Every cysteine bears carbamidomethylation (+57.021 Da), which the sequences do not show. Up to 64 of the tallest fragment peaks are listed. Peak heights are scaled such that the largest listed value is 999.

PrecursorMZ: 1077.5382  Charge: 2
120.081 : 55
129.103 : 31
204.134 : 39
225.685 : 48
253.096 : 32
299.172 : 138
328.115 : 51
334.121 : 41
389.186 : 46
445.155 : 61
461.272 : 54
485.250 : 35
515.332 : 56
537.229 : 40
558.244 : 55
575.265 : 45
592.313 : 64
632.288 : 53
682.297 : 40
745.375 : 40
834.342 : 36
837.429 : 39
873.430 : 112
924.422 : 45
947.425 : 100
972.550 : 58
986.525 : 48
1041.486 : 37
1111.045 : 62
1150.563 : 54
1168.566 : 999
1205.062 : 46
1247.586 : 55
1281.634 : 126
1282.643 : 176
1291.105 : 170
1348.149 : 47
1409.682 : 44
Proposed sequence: VAQWM[Oxidation]LQIPGATSYMGSIGK, 0.90
Mods: oxidation on M5
Chemical formula: C96H152N24O28S2
Precursor mass error: -1.4 ppm
Bonds covered: 9 of 19
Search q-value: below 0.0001
Taxon: Solanum lycopersicum
Neutral mass: 2153.062 Da
Order taken from the database: V1-Q3, P9-Y14, G16-I18, G19-K20
Assigned peaks: 1168.57 y12, 299.17 b3, 873.43 b7, 592.31 y6, 1150.56 y12-H2O, 461.27 y5, 632.29 b5, 389.19 int. M[Oxidation]LQ, 575.27 int. QWM[Oxidation]L, 334.12 int. WM[Oxidation], 745.38 b6, 204.13 y2, 485.25 b4, 129.10 y1-H2O

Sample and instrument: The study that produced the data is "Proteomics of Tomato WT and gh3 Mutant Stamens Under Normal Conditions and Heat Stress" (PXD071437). The specimen is from Solanum lycopersicum. Experimental condition: strain: Micro-Tom; material: stamens from 10 mm floral buds. The peptides result from digestion with trypsin. Spectrometer: Q Exactive.